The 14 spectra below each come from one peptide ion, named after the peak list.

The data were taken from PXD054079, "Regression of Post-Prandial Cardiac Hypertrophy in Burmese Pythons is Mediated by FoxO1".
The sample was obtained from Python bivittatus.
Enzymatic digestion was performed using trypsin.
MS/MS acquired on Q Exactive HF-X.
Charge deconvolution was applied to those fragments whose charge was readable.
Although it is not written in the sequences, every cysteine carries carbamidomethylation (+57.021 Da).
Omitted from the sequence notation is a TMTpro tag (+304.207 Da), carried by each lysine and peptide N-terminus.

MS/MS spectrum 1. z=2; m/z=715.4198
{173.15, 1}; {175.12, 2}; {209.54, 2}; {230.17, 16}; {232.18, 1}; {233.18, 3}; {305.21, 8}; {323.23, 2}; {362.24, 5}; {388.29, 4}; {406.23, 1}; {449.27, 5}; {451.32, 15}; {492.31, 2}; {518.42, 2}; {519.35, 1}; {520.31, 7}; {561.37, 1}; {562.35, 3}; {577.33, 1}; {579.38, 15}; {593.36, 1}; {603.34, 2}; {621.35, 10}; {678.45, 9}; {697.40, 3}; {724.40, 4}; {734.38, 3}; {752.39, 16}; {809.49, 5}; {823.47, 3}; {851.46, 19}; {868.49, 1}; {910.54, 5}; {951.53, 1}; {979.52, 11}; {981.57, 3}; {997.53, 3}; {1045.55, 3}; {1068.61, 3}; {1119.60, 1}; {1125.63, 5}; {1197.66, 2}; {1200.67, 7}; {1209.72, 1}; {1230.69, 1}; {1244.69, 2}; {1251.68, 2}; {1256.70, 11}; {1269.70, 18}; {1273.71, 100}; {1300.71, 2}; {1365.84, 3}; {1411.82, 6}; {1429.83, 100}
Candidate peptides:
- GSATMVQK, probability 0.99
Calculated monoisotopic mass: 1428.8256 Da | Backbone bonds with an ion: 7 of 7 | Order not shown by the fragments: none
Assignments: {"305.21": "whole tag", "362.24": "b(1)", "449.27": "b(2)", "451.32": "y(1)", "492.31": "a(3)", "520.31": "b(3)", "561.37": "y(2)-H2O", "562.35": "y(2)-NH3", "579.38": "y(2)", "593.36": "a(4)", "603.34": "b(4)-H2O", "621.35": "b(4)", "678.45": "y(3)", "724.40": "a(5)", "734.38": "b(5)-H2O", "752.39": "b(5)", "809.49": "y(4)", "823.47": "a(6)", "851.46": "b(6)", "910.54": "y(5)", "951.53": "a(7)", "979.52": "b(7)", "981.57": "y(6)", "1068.61": "y(7)", "1429.83": "precursor"}

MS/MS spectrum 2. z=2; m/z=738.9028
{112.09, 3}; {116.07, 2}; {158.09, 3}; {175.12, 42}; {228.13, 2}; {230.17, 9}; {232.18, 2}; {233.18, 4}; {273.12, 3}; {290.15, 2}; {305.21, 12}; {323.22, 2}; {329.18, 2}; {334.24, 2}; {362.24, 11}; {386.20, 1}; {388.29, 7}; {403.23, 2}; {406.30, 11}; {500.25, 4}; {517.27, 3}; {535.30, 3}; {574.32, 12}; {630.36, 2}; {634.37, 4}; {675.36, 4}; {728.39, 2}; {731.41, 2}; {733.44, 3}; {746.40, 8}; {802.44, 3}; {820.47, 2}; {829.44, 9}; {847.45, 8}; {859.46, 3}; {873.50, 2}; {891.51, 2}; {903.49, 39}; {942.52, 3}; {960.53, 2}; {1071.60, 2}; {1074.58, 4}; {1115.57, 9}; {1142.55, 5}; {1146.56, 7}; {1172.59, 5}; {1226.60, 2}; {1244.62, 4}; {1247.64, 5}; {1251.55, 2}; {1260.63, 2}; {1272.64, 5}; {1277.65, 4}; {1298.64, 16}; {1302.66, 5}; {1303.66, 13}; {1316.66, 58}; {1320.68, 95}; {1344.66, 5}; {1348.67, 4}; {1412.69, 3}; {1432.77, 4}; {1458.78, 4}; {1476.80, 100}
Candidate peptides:
- GPDTATLNLDR, probability 0.99
Calculated monoisotopic mass: 1475.7905 Da | Backbone bonds with an ion: 9 of 10 | Order not shown by the fragments: P2-D3
Assignments: {"112.09": "imm(R-NH3)", "158.09": "y(1)-NH3", "175.12": "y(1)", "273.12": "y(2)-NH3", "290.15": "y(2)", "305.21": "whole tag", "329.18": "int TLN", "334.24": "a(1)", "362.24": "b(1)", "386.20": "y(3)-NH3", "403.23": "y(3)", "500.25": "y(4)-NH3", "517.27": "y(4)", "574.32": "b(3)", "630.36": "y(5)", "675.36": "b(4)", "728.39": "b(5)-H2O", "731.41": "y(6)", "746.40": "b(5)", "802.44": "y(7)", "829.44": "b(6)-H2O", "847.45": "b(6)", "903.49": "y(8)", "942.52": "b(7)-H2O", "960.53": "b(7)", "1074.58": "b(8)", "1115.57": "y(10)", "1476.80": "precursor"}

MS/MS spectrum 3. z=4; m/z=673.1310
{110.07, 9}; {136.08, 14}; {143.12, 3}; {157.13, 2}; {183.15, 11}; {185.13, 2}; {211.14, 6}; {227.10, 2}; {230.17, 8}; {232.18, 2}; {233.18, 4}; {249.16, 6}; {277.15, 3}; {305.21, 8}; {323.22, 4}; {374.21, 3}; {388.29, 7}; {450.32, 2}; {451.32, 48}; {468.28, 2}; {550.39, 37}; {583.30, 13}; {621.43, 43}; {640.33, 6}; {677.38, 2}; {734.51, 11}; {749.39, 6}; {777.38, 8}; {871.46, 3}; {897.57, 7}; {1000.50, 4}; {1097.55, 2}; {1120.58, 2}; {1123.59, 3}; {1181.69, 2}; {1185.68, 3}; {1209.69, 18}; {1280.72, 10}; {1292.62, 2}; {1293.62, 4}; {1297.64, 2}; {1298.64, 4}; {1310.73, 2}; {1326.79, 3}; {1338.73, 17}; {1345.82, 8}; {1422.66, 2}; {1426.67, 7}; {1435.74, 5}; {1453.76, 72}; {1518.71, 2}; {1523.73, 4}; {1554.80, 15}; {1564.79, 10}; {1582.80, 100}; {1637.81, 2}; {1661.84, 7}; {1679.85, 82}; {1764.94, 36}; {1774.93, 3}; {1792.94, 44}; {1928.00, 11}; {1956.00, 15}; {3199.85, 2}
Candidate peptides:
- YDGHKEDEPIYIAVK, probability 0.99
Calculated monoisotopic mass: 2688.4945 Da | Backbone bonds with an ion: 14 of 14 | Order not shown by the fragments: none
Assignments: {"110.07": "imm(H)", "136.08": "imm(Y)", "157.13": "int IA-CO", "183.15": "int PI-CO", "185.13": "int IA", "211.14": "int PI", "227.10": "int EP", "249.16": "int IY-CO", "277.15": "int IY", "305.21": "whole tag", "374.21": "int PIY", "451.32": "y(1)", "468.28": "b(1)", "550.39": "y(2)", "583.30": "b(2)", "621.43": "y(3)", "640.33": "b(3)", "677.38": "int KED", "734.51": "y(4)", "749.39": "a(4)", "777.38": "b(4)", "897.57": "y(5)", "1181.69": "a(5)", "1209.69": "b(5)", "1310.73": "a(6)", "1338.73": "b(6)", "1435.74": "b(7)-H2O", "1453.76": "b(7)", "1554.80": "a(8)", "1564.79": "b(8)-H2O", "1582.80": "b(8)", "1661.84": "b(9)-H2O", "1679.85": "b(9)", "1764.94": "a(10)", "1774.93": "b(10)-H2O", "1792.94": "b(10)", "1928.00": "a(11)", "1956.00": "b(11)"}

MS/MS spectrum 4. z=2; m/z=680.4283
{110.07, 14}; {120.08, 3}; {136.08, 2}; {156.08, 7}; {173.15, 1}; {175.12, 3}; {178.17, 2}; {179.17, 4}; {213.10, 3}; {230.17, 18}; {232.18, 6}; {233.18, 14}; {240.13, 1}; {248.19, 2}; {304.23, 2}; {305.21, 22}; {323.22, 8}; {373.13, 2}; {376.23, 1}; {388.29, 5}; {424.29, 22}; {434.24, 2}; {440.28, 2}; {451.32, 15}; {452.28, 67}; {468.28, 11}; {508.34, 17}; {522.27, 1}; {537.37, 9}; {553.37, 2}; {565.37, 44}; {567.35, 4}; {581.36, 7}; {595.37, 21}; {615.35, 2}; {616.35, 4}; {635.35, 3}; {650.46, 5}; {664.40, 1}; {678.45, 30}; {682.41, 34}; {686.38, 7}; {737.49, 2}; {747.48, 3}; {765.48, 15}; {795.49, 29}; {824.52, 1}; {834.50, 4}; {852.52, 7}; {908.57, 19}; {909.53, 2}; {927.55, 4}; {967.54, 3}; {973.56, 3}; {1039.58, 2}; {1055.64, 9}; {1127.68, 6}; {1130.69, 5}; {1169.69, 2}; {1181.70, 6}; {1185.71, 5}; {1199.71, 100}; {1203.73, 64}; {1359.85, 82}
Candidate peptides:
- FILSSGK, probability 0.90
- FLLSSGK, probability 0.10
The I/L forms fit the peaks equally well.
Calculated monoisotopic mass: 1358.8419 Da | Backbone bonds with an ion: 6 of 6 | Order not shown by the fragments: none
Assignments for the first candidate: {"120.08": "imm(F)", "305.21": "whole tag", "424.29": "a(1)", "451.32": "y(1)", "452.28": "b(1)", "508.34": "y(2)", "537.37": "a(2)", "565.37": "b(2)", "595.37": "y(3)", "650.46": "a(3)", "664.40": "y(4)-H2O", "678.45": "b(3)", "682.41": "y(4)", "737.49": "a(4)", "747.48": "b(4)-H2O", "765.48": "b(4)", "795.49": "y(5)", "824.52": "a(5)", "834.50": "b(5)-H2O", "852.52": "b(5)", "908.57": "y(6)", "909.53": "b(6)", "1359.85": "precursor"}

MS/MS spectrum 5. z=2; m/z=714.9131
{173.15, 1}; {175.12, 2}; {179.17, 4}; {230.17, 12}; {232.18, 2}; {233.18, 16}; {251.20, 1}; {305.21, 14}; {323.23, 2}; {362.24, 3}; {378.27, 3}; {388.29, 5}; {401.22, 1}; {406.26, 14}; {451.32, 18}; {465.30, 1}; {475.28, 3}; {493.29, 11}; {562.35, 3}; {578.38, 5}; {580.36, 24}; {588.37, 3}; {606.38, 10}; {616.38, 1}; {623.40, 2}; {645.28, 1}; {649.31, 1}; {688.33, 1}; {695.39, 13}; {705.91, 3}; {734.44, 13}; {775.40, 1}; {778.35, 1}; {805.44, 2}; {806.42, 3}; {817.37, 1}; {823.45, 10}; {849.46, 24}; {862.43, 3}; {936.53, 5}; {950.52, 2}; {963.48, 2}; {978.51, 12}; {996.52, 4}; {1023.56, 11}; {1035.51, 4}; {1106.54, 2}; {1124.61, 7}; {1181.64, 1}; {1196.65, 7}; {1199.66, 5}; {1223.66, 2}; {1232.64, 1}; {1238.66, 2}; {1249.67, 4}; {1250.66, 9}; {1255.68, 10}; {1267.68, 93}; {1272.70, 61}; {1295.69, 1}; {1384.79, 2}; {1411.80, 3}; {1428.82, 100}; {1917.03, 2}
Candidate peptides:
- TSLQDEK, probability 0.99
Calculated monoisotopic mass: 1427.8117 Da | Backbone bonds with an ion: 6 of 6 | Order not shown by the fragments: none
Assignments: {"305.21": "whole tag", "378.27": "a(1)", "406.26": "b(1)", "451.32": "y(1)", "465.30": "a(2)", "475.28": "b(2)-H2O", "493.29": "b(2)", "562.35": "y(2)-H2O", "578.38": "a(3)", "580.36": "y(2)", "588.37": "b(3)-H2O", "606.38": "b(3)", "695.39": "y(3)", "705.91": "precursor-H2O++", "734.44": "b(4)", "805.44": "y(4)-H2O", "806.42": "y(4)-NH3", "823.45": "y(4)", "849.46": "b(5)", "936.53": "y(5)", "950.52": "a(6)", "978.51": "b(6)", "1023.56": "y(6)", "1428.82": "precursor"}

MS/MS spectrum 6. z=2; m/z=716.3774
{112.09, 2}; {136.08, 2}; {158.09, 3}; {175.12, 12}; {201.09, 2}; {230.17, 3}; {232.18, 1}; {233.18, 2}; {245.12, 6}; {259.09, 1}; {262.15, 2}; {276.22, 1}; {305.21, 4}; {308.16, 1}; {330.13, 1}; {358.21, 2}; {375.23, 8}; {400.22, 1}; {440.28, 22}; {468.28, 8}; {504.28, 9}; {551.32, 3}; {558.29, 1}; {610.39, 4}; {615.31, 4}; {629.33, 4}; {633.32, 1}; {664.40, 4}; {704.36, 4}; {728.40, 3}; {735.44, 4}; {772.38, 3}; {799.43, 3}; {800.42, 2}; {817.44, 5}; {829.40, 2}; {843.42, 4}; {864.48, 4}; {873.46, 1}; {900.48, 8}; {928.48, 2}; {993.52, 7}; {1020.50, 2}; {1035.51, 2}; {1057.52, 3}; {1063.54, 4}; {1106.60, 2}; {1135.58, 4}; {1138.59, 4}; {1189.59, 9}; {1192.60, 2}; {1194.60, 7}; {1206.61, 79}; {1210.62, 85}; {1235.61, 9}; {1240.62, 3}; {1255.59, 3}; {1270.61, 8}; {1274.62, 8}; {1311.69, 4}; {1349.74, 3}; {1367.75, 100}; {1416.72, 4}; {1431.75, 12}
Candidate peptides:
- YM(ox)IAEELSR, probability 0.99
Calculated monoisotopic mass: 1430.7400 Da | Backbone bonds with an ion: 8 of 8 | Order not shown by the fragments: none
Assignments: {"112.09": "imm(R-NH3)", "136.08": "imm(Y)", "158.09": "y(1)-NH3", "175.12": "y(1)", "245.12": "y(2)-NH3", "262.15": "y(2)", "305.21": "whole tag", "308.16": "y(5)-H2O++", "358.21": "y(3)-NH3", "375.23": "y(3)", "400.22": "y(7)-H2O++", "440.28": "a(1)", "468.28": "b(1)", "504.28": "y(4)", "551.32": "b(2)-CH4SO", "615.31": "b(2)", "633.32": "y(5)", "664.40": "b(3)-CH4SO", "704.36": "y(6)", "728.40": "b(3)", "735.44": "b(4)-CH4SO", "799.43": "b(4)", "800.42": "y(7)-NH3", "817.44": "y(7)", "864.48": "b(5)-CH4SO", "900.48": "a(5)", "928.48": "b(5)", "993.52": "b(6)-CH4SO", "1057.52": "b(6)", "1106.60": "b(7)-CH4SO", "1431.75": "precursor"}

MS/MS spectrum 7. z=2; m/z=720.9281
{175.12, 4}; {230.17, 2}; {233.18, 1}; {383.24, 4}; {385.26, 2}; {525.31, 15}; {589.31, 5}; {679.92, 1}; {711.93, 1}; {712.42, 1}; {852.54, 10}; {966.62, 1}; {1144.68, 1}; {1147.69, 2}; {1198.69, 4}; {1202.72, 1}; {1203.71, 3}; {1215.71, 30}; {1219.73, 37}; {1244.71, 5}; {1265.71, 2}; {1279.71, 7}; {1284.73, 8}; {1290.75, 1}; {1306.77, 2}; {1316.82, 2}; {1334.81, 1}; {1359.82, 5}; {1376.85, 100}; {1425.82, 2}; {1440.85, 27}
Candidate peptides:
- KDGM(ox)PLR, probability 0.90
Calculated monoisotopic mass: 1439.8416 Da | Backbone bonds with an ion: 3 of 6 | Order not shown by the fragments: K1-D2, G3-M4, P5-L6
Assignments: {"175.12": "y(1)", "385.26": "y(3)", "525.31": "y(5)-CH4SO", "589.31": "y(5)", "711.93": "precursor-H2O++", "712.42": "precursor-NH3++", "852.54": "b(2)", "1440.85": "precursor"}

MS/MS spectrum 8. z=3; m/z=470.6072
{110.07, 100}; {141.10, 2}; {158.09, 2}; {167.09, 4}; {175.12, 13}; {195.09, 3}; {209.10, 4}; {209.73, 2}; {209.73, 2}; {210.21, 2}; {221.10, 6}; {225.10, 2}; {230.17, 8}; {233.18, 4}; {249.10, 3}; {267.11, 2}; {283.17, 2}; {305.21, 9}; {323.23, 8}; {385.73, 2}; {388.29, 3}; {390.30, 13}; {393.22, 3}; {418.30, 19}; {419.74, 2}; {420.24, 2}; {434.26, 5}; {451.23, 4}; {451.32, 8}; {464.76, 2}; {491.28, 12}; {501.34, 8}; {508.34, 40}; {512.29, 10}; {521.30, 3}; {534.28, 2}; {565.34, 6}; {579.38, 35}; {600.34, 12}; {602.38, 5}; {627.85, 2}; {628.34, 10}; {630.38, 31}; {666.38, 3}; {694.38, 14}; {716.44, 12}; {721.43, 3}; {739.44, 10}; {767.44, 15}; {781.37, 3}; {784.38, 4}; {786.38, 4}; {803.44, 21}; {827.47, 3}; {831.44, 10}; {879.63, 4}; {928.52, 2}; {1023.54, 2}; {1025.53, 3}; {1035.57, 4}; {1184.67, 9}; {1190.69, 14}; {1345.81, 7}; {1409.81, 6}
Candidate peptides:
- IM(ox)EHAGK, probability 0.99
Calculated monoisotopic mass: 1408.7994 Da | Backbone bonds with an ion: 6 of 6 | Order not shown by the fragments: none
Assignments: {"110.07": "imm(H)", "209.10": "int HA", "249.10": "int EH-H2O", "267.11": "int EH", "305.21": "whole tag", "390.30": "a(1)", "418.30": "b(1)", "451.32": "y(1)", "501.34": "b(2)-CH4SO", "508.34": "y(2)", "565.34": "b(2)", "579.38": "y(3)", "630.38": "b(3)-CH4SO", "666.38": "a(3)", "694.38": "b(3)", "716.44": "y(4)", "767.44": "b(4)-CH4SO", "803.44": "a(4)", "827.47": "y(5)-H2O", "831.44": "b(4)", "928.52": "y(6)-CH4SO", "1409.81": "precursor"}

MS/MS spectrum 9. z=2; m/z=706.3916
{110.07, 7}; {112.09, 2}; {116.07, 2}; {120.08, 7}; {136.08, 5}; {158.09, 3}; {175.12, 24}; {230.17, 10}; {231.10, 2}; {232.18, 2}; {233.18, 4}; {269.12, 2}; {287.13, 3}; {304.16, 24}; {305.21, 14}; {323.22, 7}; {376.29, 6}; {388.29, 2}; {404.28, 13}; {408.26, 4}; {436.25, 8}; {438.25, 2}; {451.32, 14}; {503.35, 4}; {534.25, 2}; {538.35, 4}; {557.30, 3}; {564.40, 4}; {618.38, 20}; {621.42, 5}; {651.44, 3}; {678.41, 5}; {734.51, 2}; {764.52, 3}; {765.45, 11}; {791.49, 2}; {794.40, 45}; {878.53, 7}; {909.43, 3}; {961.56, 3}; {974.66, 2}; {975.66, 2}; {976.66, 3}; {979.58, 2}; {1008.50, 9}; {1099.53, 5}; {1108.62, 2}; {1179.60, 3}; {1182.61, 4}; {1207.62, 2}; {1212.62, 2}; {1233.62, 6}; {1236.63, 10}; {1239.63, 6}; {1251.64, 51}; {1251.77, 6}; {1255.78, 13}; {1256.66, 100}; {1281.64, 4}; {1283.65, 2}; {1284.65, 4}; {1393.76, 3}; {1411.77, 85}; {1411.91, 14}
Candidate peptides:
- VVDFLTEER, probability 0.99
Calculated monoisotopic mass: 1410.7679 Da | Backbone bonds with an ion: 8 of 8 | Order not shown by the fragments: none
Assignments: {"112.09": "imm(R-NH3)", "120.08": "imm(F)", "158.09": "y(1)-NH3", "175.12": "y(1)", "287.13": "y(2)-NH3", "304.16": "y(2)", "305.21": "whole tag", "376.29": "a(1)", "404.28": "b(1)", "503.35": "b(2)", "534.25": "y(4)", "618.38": "b(3)", "765.45": "b(4)", "794.40": "y(6)", "878.53": "b(5)", "909.43": "y(7)", "961.56": "b(6)-H2O", "979.58": "b(6)", "1008.50": "y(8)", "1108.62": "b(7)", "1411.77": "precursor"}

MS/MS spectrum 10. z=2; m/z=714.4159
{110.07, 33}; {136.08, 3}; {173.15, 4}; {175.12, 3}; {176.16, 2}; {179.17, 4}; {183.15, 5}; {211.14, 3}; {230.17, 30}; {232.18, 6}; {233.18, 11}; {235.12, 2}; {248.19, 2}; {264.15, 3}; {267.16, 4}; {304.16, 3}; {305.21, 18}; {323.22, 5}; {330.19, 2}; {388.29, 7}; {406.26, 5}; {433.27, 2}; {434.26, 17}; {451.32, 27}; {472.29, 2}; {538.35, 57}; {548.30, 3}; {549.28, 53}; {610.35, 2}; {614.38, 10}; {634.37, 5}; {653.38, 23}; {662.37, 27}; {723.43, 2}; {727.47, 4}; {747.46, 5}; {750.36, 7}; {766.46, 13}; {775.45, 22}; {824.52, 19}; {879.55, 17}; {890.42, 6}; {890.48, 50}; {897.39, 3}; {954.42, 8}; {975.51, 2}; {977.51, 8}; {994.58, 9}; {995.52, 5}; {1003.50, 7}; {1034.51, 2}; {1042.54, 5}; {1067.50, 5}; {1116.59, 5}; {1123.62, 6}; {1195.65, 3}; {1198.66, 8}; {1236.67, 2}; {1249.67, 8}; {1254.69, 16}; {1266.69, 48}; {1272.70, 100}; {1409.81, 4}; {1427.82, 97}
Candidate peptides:
- EDLLDSK, probability 0.99
Calculated monoisotopic mass: 1426.8165 Da | Backbone bonds with an ion: 6 of 6 | Order not shown by the fragments: none
Assignments: {"305.21": "whole tag", "406.26": "a(1)", "434.26": "b(1)", "451.32": "y(1)", "538.35": "y(2)", "549.28": "b(2)", "634.37": "a(3)", "653.38": "y(3)", "662.37": "b(3)", "747.46": "a(4)", "766.46": "y(4)", "775.45": "b(4)", "879.55": "y(5)", "890.48": "b(5)", "977.51": "b(6)", "994.58": "y(6)", "1427.82": "precursor"}

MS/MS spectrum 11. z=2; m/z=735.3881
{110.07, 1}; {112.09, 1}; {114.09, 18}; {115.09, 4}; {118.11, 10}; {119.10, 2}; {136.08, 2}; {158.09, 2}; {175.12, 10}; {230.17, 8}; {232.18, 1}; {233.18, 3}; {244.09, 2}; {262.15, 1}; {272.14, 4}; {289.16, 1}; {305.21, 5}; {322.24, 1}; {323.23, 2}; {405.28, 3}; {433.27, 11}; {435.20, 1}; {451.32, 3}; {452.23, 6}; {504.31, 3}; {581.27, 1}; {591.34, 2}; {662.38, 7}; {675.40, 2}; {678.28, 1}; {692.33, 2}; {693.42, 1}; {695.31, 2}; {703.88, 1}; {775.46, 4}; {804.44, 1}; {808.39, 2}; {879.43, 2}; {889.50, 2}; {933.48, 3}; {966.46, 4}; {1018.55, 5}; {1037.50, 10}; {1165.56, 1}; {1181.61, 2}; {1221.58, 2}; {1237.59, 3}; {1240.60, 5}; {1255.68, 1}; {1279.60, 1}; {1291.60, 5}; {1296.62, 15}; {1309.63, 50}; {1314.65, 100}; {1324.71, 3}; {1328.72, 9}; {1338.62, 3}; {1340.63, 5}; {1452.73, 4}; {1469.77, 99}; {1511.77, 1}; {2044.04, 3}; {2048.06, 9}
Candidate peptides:
- QASAINEYNR, probability 0.99
Calculated monoisotopic mass: 1468.7595 Da | Backbone bonds with an ion: 9 of 9 | Order not shown by the fragments: none
Assignments: {"112.09": "imm(R-NH3)", "136.08": "imm(Y)", "158.09": "y(1)-NH3", "175.12": "y(1)", "272.14": "y(2)-NH3", "289.16": "y(2)", "305.21": "whole tag", "405.28": "a(1)", "433.27": "b(1)", "435.20": "y(3)-NH3", "452.23": "y(3)", "504.31": "b(2)", "581.27": "y(4)", "591.34": "b(3)", "662.38": "b(4)", "678.28": "y(5)-NH3", "695.31": "y(5)", "775.46": "b(5)", "808.39": "y(6)", "879.43": "y(7)", "889.50": "b(6)", "966.46": "y(8)", "1018.55": "b(7)", "1037.50": "y(9)", "1181.61": "b(8)", "1469.77": "precursor"}

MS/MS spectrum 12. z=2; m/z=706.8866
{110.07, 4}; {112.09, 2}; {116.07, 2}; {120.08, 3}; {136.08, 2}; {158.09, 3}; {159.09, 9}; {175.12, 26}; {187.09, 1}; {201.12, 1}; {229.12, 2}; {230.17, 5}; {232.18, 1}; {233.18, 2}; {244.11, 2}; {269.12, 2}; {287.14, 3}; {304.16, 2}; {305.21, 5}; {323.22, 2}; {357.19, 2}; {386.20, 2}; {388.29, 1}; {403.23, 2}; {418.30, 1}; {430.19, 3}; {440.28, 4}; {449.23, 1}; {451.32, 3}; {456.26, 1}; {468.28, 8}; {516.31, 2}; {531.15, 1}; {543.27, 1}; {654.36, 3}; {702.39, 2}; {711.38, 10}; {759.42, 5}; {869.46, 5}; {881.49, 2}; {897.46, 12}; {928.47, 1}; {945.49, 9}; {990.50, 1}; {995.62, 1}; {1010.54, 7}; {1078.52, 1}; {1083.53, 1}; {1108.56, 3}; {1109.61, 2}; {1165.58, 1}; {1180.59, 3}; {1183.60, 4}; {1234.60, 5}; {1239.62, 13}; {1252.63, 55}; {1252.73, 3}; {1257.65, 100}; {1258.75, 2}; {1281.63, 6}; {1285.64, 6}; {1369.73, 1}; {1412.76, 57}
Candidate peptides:
- YWGWLVER, probability 0.99
Calculated monoisotopic mass: 1411.7573 Da | Backbone bonds with an ion: 7 of 7 | Order not shown by the fragments: none
Assignments: {"112.09": "imm(R-NH3)", "136.08": "imm(Y)", "158.09": "y(1)-NH3", "159.09": "imm(W)", "175.12": "y(1)", "287.14": "y(2)-NH3", "304.16": "y(2)", "305.21": "whole tag", "357.19": "int GWL", "386.20": "y(3)-NH3", "403.23": "y(3)", "430.19": "int WGW", "440.28": "a(1)", "456.26": "int GWLV", "468.28": "b(1)", "516.31": "y(4)", "543.27": "int WGWL", "654.36": "b(2)", "702.39": "y(5)", "711.38": "b(3)", "759.42": "y(6)", "869.46": "a(4)", "897.46": "b(4)", "928.47": "y(7)-NH3", "945.49": "y(7)", "1010.54": "b(5)", "1109.61": "b(6)", "1412.76": "precursor"}

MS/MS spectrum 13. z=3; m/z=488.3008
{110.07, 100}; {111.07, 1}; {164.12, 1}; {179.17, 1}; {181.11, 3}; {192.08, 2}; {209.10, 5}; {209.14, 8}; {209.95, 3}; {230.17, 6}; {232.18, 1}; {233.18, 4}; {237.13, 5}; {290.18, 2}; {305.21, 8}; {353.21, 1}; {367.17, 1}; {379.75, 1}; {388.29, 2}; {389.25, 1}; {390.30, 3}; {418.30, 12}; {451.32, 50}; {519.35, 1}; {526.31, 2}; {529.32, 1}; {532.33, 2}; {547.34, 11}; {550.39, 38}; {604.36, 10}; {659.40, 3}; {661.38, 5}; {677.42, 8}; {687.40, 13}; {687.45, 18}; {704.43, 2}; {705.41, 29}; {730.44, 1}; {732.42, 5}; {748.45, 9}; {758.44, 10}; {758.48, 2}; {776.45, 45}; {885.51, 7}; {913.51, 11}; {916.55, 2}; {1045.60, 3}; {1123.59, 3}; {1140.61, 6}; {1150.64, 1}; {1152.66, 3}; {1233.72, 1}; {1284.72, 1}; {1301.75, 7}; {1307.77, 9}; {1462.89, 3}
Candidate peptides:
- LEGTAHVK, probability 0.99
Calculated monoisotopic mass: 1461.8801 Da | Backbone bonds with an ion: 7 of 7 | Order not shown by the fragments: none
Assignments: {"110.07": "imm(H)", "181.11": "int AH-CO", "209.10": "int AH", "209.14": "int HV-CO", "237.13": "int HV", "305.21": "whole tag", "367.17": "int GTAH", "379.75": "y(4)++", "390.30": "a(1)", "418.30": "b(1)", "451.32": "y(1)", "519.35": "a(2)", "547.34": "b(2)", "550.39": "y(2)", "604.36": "b(3)", "677.42": "a(4)", "687.40": "b(4)-H2O", "687.45": "y(3)", "705.41": "b(4)", "748.45": "a(5)", "758.44": "b(5)-H2O", "758.48": "y(4)", "776.45": "b(5)", "885.51": "a(6)", "913.51": "b(6)", "916.55": "y(6)", "1045.60": "y(7)", "1462.89": "precursor"}

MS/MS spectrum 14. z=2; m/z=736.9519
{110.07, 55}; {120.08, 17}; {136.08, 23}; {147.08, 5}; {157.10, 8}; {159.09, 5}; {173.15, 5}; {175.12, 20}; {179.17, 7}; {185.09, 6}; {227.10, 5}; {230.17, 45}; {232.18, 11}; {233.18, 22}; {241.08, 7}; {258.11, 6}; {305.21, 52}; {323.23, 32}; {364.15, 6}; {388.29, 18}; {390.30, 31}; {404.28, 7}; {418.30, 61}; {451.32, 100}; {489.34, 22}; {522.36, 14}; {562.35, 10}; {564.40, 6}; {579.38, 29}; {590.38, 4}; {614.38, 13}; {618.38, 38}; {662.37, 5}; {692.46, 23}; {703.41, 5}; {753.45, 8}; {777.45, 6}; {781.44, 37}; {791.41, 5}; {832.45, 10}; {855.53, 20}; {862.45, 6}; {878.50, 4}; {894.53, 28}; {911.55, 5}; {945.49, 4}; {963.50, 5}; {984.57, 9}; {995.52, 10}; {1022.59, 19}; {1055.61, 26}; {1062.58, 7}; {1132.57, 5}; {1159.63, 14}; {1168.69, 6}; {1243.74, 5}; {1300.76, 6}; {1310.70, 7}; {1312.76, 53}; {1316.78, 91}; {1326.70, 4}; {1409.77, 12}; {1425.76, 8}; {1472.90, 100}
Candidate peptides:
- IAEYLQK, probability 0.99
Calculated monoisotopic mass: 1471.8896 Da | Backbone bonds with an ion: 6 of 6 | Order not shown by the fragments: none
Assignments: {"136.08": "imm(Y)", "305.21": "whole tag", "364.15": "int AEY", "390.30": "a(1)", "418.30": "b(1)", "451.32": "y(1)", "489.34": "b(2)", "562.35": "y(2)-NH3", "579.38": "y(2)", "590.38": "a(3)", "618.38": "b(3)", "692.46": "y(3)", "753.45": "a(4)", "781.44": "b(4)", "855.53": "y(4)", "894.53": "b(5)", "984.57": "y(5)", "1022.59": "b(6)", "1055.61": "y(6)", "1472.90": "precursor"}